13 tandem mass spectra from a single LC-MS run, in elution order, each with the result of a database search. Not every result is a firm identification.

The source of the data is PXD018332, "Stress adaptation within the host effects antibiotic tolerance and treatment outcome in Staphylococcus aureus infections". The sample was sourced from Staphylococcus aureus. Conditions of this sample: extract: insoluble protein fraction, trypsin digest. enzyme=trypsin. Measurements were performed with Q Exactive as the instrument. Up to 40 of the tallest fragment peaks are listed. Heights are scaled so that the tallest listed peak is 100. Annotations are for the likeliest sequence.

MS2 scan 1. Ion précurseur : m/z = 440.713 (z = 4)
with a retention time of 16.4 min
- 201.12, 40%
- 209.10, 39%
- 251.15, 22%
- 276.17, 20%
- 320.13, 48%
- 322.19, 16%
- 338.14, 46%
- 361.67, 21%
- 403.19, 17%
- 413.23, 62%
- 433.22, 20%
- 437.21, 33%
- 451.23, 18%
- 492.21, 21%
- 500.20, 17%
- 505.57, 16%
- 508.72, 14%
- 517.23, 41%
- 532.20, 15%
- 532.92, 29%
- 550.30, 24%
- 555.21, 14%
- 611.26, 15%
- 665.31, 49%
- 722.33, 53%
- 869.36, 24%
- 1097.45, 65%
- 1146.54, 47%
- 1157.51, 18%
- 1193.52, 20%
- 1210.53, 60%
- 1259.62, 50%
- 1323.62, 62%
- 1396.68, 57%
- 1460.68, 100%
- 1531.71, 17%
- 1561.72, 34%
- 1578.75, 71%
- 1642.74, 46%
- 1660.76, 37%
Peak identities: 276.17 = y2+ +TR, 413.23 = y3+ +H, 665.31 = y5+ +HD, 722.33 = y6+ +G, 361.67 = y6++, 869.36 = y7+ +M[+15.9949], 492.21 = y8++ +N, 1097.45 = y9+ +N, 1210.53 = y10+ +I, 1323.62 = y11+ +L, 1460.68 = y12+ +H, 1531.71 = y13+ +A, 1660.76 = y14+ +E, 437.21 = b4+, 550.30 = b5+ +L, 1146.54 = y10-CH4SO+, 1193.52 = y10-NH3+, 1259.62 = y11-CH4SO+, 1396.68 = y12-CH4SO+, 1642.74 = y14-H2O+, 201.12 = a2+, 209.10 = int AH, 251.15 = int HL, 320.13 = int EAH-H2O, 322.19 = int AHL, 338.14 = int EAH, 451.23 = int EAHL
Interpretation: VEAHLINNM[+15.9949]GHDHTR, probability 99%
Formula: C72H114N26O24S; Precursor neutral mass: 1758.823 Da

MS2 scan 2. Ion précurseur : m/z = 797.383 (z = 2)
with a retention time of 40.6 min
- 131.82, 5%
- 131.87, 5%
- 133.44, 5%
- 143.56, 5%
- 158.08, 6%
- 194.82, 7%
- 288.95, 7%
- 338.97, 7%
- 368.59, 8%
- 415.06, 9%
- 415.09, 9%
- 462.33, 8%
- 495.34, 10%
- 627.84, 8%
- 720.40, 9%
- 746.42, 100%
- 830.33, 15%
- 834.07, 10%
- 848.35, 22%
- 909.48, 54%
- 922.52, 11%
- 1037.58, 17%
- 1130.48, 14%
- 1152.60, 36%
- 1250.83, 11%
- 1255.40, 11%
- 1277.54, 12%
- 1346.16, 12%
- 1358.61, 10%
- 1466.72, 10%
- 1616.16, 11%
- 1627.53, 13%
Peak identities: 746.42 = y7+, 909.48 = y8+ +Y, 1037.58 = y9+ +K, 1152.60 = y10+ +D, 848.35 = b6+, 1130.48 = b9+ +PGQ, 1277.54 = b10+ +F, 830.33 = b6-H2O+, 1358.61 = b11-H2O+
Interpretation: DYYDKYPGQFVAK, probability 99%
Formula: C76H104N16O22; Precursor neutral mass: 1592.751 Da

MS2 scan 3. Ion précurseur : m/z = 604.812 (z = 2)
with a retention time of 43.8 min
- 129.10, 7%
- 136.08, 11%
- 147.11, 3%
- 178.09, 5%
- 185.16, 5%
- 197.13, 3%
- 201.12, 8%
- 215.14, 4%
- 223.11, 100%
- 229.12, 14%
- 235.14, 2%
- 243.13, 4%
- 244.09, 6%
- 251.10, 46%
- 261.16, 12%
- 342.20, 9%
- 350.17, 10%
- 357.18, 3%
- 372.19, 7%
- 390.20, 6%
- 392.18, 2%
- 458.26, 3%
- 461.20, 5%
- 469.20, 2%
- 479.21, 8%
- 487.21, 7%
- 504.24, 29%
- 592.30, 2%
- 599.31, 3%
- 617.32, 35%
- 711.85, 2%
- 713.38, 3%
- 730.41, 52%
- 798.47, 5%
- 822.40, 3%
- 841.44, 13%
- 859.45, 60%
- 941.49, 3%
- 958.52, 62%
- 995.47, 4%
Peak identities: 147.11 = y1+ +K, 261.16 = y2+ +N, 390.20 = y3+ +E, 504.24 = y4+ +N, 617.32 = y5+ +L, 730.41 = y6+ +L, 859.45 = y7+ +E, 958.52 = y8+ +V, 251.10 = b2+ +SY, 350.17 = b3+ +V, 479.21 = b4+ +E, 592.30 = b5+ +L, 129.10 = y1-H2O+, 372.19 = y3-H2O+, 487.21 = y4-NH3+, 599.31 = y5-H2O+, 713.38 = y6-NH3+, 841.44 = y7-H2O+, 941.49 = y8-NH3+, 461.20 = b4-H2O+, 223.11 = a2+, 201.12 = int VE-CO, 215.14 = int EL-CO, 229.12 = int VE, 243.13 = int EL, 244.09 = int NE, 342.20 = int VEL, 357.18 = int LNE, 392.18 = int YVE, 136.08 = imm Y
Interpretation: SYVELLNENK, probability 99%
Formula: C53H85N13O19; Precursor neutral mass: 1207.609 Da

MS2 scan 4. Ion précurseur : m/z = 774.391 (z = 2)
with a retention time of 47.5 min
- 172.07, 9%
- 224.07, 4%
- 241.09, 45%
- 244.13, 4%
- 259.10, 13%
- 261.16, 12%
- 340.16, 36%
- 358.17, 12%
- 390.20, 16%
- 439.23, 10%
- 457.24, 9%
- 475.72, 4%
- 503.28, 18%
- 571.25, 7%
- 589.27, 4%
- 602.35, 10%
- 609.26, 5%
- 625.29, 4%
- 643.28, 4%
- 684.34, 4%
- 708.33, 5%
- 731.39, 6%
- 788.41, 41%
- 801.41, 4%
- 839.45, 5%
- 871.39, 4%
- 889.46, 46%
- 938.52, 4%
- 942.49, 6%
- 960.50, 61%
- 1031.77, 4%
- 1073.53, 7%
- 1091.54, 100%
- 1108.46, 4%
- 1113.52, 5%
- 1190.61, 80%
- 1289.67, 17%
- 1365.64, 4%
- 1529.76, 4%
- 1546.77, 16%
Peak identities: 261.16 = y3+ +GGK, 390.20 = y4+ +E, 503.28 = y5+ +L, 602.35 = y6+ +V, 731.39 = y7+ +E, 788.41 = y8+ +G, 889.46 = y9+ +T, 960.50 = y10+ +A, 1091.54 = y11+ +M, 1190.61 = y12+ +V, 1289.67 = y13+ +V, 172.07 = b2+ +NG, 259.10 = b3+ +S, 358.17 = b4+ +V, 457.24 = b5+ +V, 244.13 = y3-NH3+, 942.49 = y10-H2O+, 1073.53 = y11-H2O+, 241.09 = b3-H2O+, 340.16 = b4-H2O+, 439.23 = b5-H2O+, 571.25 = b6-NH3+
Interpretation: NGSVVMATGEVLEGGK, probability 99%
Formula: C64H110N18O24S; Precursor neutral mass: 1546.767 Da

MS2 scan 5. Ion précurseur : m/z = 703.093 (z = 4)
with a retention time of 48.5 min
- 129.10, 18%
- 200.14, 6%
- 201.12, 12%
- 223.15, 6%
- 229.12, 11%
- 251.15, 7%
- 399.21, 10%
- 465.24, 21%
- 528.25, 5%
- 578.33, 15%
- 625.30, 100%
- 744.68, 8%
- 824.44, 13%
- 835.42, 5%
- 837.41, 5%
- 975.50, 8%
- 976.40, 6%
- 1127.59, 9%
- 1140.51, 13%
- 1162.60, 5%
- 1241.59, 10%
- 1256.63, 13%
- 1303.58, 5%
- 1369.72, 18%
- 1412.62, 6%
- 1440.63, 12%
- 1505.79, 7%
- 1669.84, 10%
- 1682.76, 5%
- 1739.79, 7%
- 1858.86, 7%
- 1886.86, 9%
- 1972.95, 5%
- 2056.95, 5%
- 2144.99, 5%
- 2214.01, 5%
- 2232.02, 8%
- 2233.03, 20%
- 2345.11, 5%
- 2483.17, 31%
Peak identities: 399.21 = y3+ +HSR, 528.25 = y4+ +E, 625.30 = y5+ +P, 824.44 = y7+ +AK, 1127.59 = y10+ +GFV, 1256.63 = y11+ +E, 1369.72 = y12+ +I, 1669.84 = y14+ +YH, 835.42 = y14++, 1972.95 = y17+ +TSD, 2144.99 = y19+ +GD, 2232.02 = y20+ +S, 744.68 = y20+++, 2345.11 = y21+ +I, 1241.59 = y22++ +H, 229.12 = b2+ +DL, 465.24 = b4+ +VH, 578.33 = b5+ +I, 837.41 = b8+ +SGD, 1140.51 = b11+ +TSD, 1303.58 = b12+ +Y, 1440.63 = b13+ +H, 1682.76 = b15+ +IE, 1739.79 = b16+ +G, 1886.86 = b17+ +F, 2056.95 = b19+ +VA, 2214.01 = y20-H2O+, 201.12 = a2+, 1858.86 = a17+, 200.14 = int AK, 223.15 = int HI-CO, 251.15 = int HI, 2233.03 = y20+ isotope
Interpretation: DLVHISGDTSDYHIEGFVAKPEHSR, probability 99%
Formula: C123H185N35O41; Precursor neutral mass: 2808.343 Da

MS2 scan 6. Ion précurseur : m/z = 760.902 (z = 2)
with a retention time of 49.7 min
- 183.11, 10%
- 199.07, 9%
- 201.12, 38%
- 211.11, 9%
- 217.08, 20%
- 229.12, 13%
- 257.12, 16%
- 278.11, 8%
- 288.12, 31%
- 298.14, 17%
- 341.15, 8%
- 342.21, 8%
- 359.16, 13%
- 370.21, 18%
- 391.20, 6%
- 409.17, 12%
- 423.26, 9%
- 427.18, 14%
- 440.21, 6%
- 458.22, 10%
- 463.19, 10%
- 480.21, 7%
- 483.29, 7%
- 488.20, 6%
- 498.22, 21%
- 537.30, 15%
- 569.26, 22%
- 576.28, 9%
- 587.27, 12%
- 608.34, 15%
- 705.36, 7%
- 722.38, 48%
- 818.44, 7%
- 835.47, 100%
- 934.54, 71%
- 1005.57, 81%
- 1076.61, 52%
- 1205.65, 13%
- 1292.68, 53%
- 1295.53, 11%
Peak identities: 423.26 = y3+ +YIK, 537.30 = y4+ +N, 608.34 = y5+ +A, 722.38 = y6+ +N, 835.47 = y7+ +L, 934.54 = y8+ +V, 1005.57 = y9+ +A, 1076.61 = y10+ +A, 1205.65 = y11+ +E, 1292.68 = y12+ +S, 229.12 = b2+ +EV, 587.27 = b6+, 705.36 = y6-NH3+, 818.44 = y7-NH3+, 211.11 = b2-H2O+, 298.14 = b3-H2O+, 427.18 = b4-H2O+, 498.22 = b5-H2O+, 569.26 = b6-H2O+, 201.12 = a2+, 199.07 = int SE-H2O, 217.08 = int SE, 278.11 = int NY, 288.12 = int SEA, 359.16 = int SEAA, 391.20 = int NYI, 463.19 = int NANY
Interpretation: EVSEAAVLNANYIK, probability 99%
Formula: C67H109N17O23; Precursor neutral mass: 1519.789 Da

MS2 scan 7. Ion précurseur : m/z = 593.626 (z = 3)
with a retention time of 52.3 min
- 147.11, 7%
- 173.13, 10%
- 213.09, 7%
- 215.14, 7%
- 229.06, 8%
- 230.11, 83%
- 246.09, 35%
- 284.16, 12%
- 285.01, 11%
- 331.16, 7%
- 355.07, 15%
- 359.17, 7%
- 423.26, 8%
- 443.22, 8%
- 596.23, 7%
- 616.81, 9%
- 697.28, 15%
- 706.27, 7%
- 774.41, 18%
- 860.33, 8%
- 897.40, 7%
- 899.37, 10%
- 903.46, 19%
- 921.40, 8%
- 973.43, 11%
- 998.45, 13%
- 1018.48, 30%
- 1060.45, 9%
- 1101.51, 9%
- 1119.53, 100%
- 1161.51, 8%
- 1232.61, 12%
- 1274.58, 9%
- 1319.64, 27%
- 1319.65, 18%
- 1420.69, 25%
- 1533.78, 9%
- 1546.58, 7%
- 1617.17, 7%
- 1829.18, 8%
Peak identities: 147.11 = y1+ +K, 423.26 = y3+ +YL, 774.41 = y6+ +HDV, 903.46 = y7+ +E, 1018.48 = y8+ +D, 1119.53 = y9+ +T, 1232.61 = y10+ +I, 616.81 = y10++, 1319.65 = y11+ +S, 1420.69 = y12+ +T, 1533.78 = y13+ +L, 246.09 = b2+ +MN, 359.17 = b3+ +L, 443.22 = y7-H2O++, 1101.51 = y9-H2O+, 229.06 = b2-NH3+, 215.14 = int LT
Interpretation: MNLTSITDEHDVYLK, probability 99%
Formula: C77H123N19O27S; Precursor neutral mass: 1777.856 Da

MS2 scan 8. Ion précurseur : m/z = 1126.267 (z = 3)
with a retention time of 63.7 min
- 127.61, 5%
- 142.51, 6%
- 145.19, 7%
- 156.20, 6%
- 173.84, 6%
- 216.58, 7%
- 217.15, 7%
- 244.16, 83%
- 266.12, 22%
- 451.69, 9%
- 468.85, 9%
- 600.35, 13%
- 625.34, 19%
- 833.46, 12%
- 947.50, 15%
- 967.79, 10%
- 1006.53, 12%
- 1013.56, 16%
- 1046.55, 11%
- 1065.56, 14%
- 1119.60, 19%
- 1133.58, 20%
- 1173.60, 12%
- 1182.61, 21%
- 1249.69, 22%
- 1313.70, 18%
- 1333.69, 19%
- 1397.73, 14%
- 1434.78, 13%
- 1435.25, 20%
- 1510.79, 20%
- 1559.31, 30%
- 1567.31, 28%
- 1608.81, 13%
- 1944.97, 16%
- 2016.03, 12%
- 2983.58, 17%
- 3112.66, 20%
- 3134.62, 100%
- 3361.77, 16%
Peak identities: 244.16 = y2+ +PK, 1013.56 = y9+, 1249.69 = y11+ +HV, 625.34 = y11++, 2983.58 = y28+, 266.12 = b2+ +HQ, 833.46 = b7+, 947.50 = b8+ +N, 1173.60 = b10+ +PE, 1182.61 = b22++, 1567.31 = b29++, 1435.25 = y27-NH3++
Interpretation: HQKPTQLNPEGGILETEAAIHVSNVQLLDPK, probability 90%
Formula: C148H242N42O48; Precursor neutral mass: 3375.779 Da

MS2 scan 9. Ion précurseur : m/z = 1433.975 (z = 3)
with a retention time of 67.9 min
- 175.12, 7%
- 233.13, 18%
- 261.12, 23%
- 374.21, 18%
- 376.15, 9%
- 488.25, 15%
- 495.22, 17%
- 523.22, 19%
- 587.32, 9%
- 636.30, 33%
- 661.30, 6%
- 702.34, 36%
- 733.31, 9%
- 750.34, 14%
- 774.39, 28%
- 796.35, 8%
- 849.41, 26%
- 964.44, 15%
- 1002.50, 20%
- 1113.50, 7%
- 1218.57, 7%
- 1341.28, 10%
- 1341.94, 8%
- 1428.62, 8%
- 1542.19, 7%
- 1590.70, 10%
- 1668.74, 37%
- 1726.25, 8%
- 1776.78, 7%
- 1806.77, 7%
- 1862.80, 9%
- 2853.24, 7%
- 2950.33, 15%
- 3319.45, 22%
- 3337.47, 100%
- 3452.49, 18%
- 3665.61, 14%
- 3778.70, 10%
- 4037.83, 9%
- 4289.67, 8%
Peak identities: 175.12 = y1+ +R, 661.30 = y5+, 774.39 = y6+ +L, 1002.50 = y8+ +LD, 1218.57 = y10+ +TD, 1590.70 = y14+, 1806.77 = y16+ +TD, 2950.33 = y26+, 1668.74 = y30++, 1726.25 = y31++ +D, 4037.83 = y36+, 523.22 = b4+, 636.30 = b5+ +L, 750.34 = b6+ +N, 849.41 = b7+ +V, 964.44 = b8+ +D, 3319.45 = y30-NH3+, 733.31 = b6-NH3+, 495.22 = a4+, 233.13 = int PY-CO, 261.12 = int PY, 374.21 = int PYL, 376.15 = int DPY, 488.25 = int PYLN, 587.32 = int PYLNV, 702.34 = int PYLNVD
Interpretation: FDPYLNVDPGTMSPYQHGEVFVTDDGAETDLDLGHYER, probability 90%
Formula: C190H271N47O66S; Precursor neutral mass: 4298.903 Da

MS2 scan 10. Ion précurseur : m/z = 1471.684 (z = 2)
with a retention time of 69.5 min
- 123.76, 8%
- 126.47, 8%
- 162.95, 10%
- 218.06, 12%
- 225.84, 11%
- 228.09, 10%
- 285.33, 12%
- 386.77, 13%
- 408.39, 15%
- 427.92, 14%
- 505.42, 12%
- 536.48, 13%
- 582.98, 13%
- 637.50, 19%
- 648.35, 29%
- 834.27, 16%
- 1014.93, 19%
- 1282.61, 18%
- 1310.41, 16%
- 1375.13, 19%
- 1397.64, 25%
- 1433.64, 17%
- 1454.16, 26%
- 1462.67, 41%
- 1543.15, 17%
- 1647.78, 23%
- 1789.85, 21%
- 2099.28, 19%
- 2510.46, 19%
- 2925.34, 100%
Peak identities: 648.35 = y6+, 1282.61 = y11+, 1397.64 = y12+ +D, 1647.78 = y14+ +HI, 1789.85 = y16+ +AA, 1462.67 = precursor-H2O++
Interpretation: ETTGSEFSSNLAAHIDQYDIDAMTGIR, probability 60%; anything else, probability 40%
Precursor neutral mass: 2941.353 Da

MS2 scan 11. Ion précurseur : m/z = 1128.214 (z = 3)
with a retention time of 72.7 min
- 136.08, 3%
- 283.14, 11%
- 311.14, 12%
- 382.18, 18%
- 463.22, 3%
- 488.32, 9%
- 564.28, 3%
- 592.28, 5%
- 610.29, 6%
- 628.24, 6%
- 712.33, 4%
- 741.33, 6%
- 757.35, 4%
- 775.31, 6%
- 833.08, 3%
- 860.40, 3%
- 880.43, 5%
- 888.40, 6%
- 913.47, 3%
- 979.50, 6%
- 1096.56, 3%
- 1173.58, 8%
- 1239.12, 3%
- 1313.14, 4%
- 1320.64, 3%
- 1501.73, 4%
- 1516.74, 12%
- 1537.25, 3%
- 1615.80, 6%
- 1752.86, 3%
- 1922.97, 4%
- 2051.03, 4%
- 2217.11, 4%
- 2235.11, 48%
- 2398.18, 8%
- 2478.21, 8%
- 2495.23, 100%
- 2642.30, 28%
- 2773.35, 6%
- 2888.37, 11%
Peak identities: 488.32 = y4+, 1096.56 = y10+, 1516.74 = y14+, 1615.80 = y15+ +V, 1752.86 = y16+ +H, 1922.97 = y18+ +GL, 2051.03 = y20+ +GA, 2235.11 = y22+ +PS, 2398.18 = y23+ +Y, 2495.23 = y24+ +P, 2642.30 = y25+ +F, 2773.35 = y26+ +M, 2888.37 = y27+ +D, 311.14 = b2+ +FY, 382.18 = b3+ +A, 610.29 = b5+ +LD, 741.33 = b6+ +M, 888.40 = b7+ +F, 2217.11 = y22-H2O+, 2478.21 = y24-NH3+, 1239.12 = y24-H2O++, 1313.14 = y25-NH3++, 592.28 = b5-H2O+, 283.14 = a2+, 860.40 = a7+, 463.22 = int YALD, 136.08 = imm Y
Interpretation: FYALDMFPYPSGAGLHVGHPEGYTATDIISR, probability 99%
Formula: C156H224N38O45S; Precursor neutral mass: 3381.620 Da

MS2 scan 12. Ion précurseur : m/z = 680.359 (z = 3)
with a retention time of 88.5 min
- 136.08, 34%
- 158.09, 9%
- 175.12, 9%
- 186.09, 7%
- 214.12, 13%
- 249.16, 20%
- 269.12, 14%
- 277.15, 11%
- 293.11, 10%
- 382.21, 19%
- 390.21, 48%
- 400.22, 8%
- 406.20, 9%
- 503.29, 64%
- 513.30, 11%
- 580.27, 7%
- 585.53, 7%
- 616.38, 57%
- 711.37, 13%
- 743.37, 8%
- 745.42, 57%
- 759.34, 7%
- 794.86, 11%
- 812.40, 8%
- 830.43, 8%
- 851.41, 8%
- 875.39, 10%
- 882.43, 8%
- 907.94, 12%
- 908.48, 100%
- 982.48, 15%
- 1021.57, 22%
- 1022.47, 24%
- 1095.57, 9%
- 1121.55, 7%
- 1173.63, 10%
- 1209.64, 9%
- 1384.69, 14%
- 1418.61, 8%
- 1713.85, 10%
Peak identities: 175.12 = y1+ +R, 390.21 = y3+ +TN, 503.29 = y4+ +I, 616.38 = y5+ +L, 745.42 = y6+ +E, 908.48 = y7+ +Y, 1021.57 = y8+ +I, 1209.64 = y10+ +ST, 186.09 = b2+ +NA, 400.22 = b4+ +TL, 513.30 = b5+ +L, 830.43 = b8+ +SET, 269.12 = b3-H2O+, 382.21 = b4-H2O+, 711.37 = b7-H2O+, 158.09 = a2+, 249.16 = int IY-CO, 277.15 = int IY, 293.11 = int YE, 406.20 = int IYE, 136.08 = imm Y
Interpretation: NATLLSETSTIYELITNR, probability 99%
Formula: C88H147N23O32; Precursor neutral mass: 2038.055 Da

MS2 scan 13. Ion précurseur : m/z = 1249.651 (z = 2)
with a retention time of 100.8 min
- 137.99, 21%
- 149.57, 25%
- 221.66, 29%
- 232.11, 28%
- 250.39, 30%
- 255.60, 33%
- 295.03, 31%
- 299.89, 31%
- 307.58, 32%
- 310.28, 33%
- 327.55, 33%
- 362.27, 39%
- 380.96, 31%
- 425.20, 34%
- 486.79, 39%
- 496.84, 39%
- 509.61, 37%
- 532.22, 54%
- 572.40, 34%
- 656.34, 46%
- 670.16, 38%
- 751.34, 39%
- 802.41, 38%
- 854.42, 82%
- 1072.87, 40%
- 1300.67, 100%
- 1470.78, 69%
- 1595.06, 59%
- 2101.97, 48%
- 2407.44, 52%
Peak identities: 425.20 = y3+ +DYK, 854.42 = y7+, 1300.67 = y11+, 1470.78 = y13+ +GL
Interpretation: VGGIGTGGGMIQGLGYLLSQITDYK, probability 60%; anything else, probability 40%
Precursor neutral mass: 2497.287 Da